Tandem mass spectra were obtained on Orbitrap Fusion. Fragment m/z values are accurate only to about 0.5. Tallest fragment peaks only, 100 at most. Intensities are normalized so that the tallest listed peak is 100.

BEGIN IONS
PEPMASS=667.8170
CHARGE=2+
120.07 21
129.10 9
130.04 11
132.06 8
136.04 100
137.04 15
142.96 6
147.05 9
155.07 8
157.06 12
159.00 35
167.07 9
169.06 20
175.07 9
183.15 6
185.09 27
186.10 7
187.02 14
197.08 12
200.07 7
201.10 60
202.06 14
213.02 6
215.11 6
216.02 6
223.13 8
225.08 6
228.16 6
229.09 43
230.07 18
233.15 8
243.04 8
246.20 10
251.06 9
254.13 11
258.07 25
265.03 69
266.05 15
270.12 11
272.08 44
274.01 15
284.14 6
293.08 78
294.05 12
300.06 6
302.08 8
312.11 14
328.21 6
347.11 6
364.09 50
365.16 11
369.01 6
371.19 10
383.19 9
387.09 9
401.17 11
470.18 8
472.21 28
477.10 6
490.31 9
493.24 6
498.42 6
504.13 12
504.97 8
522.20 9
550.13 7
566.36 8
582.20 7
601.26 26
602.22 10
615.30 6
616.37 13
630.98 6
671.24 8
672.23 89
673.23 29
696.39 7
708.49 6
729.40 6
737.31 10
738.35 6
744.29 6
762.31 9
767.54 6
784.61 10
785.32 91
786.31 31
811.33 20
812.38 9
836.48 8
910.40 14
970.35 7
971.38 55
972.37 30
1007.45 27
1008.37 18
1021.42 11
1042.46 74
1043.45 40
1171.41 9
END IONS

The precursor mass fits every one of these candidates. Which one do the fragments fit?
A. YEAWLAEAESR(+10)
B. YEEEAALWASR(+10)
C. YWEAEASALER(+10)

(A)

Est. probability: 0.99
Fragment assignments: imm. W at 159.00, y1-H2O at 167.07, y1 at 185.09, y2-H2O at 254.13, a2 at 265.03, y2 at 272.08, b2 at 293.08, b3-NH3 at 347.11, b3 at 364.09, b3 13C at 365.16, y3 at 401.17, y4 at 472.21, a4 at 522.20, b4 at 550.13, y5 at 601.26, y5 13C at 602.22, y6 at 672.23, y6 13C at 673.23, y7 at 785.32, y7 13C at 786.31, y8 at 971.38, y8 13C at 972.37, y9 at 1042.46, y9 13C at 1043.45, y10 at 1171.41